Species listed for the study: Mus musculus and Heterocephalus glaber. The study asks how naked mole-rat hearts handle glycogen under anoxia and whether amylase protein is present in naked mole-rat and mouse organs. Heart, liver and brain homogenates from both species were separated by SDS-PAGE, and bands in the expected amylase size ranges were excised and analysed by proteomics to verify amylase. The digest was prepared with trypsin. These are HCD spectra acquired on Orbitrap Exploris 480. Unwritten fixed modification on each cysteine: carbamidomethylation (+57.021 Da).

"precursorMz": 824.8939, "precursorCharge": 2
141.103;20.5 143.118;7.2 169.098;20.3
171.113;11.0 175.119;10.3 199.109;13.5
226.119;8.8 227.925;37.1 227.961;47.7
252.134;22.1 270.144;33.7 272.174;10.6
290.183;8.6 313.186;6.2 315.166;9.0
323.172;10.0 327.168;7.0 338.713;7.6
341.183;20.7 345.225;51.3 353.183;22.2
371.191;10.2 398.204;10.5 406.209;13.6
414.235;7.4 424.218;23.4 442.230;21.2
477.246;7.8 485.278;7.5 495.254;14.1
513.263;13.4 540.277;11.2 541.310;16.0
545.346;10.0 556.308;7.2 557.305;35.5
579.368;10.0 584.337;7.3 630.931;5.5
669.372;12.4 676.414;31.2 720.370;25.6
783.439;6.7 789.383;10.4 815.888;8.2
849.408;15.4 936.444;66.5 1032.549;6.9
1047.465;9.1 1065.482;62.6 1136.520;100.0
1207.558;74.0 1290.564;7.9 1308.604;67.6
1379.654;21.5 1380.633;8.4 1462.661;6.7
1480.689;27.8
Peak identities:
y1 +R 175.119
y3 +GI 345.225
y5 +PN[Deamidated] 557.305
y6 +Y 720.370
y7 +E 849.408
y8 +S 936.444
y9 +E 1065.482
y10 +A 1136.520
y11 +A 1207.558
y12 +T 1308.604
y13 +A 1379.654
y14 +T 1480.689
y15++ +P 789.383
b2 +AP 169.098
b3 +T 270.144
b4 +A 341.183
b5 +T 442.230
b6 +A 513.263
y5-NH3 540.277
y9-H2O 1047.465
y14-H2O 1462.661
b3-H2O 252.134
b4-H2O 323.172
b5-H2O 424.218
b6-H2O 495.254
a2 141.103
a4 313.186
a5 414.235
parent-H2O++ 815.888
int GI-CO 143.118
int GI 171.113
int PT 199.109
int ATAA 315.166
int PTAT 371.191
Ranking:
1. APTATAAESEYPN[Deamidated]GIR (prob. 98%)
Modified residues: deamidation on N13
Calculated mass: 1647.7740 Da
Precursor mass error: -0.5 ppm
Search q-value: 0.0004
Protein match: Adenylate kinase 2, mitochondrial (AK2, G5B5K5)
Residues: 2-17
Precursor neutral mass: 1647.773 Da
Residues the ladder does not order: P12-N13, G14-I15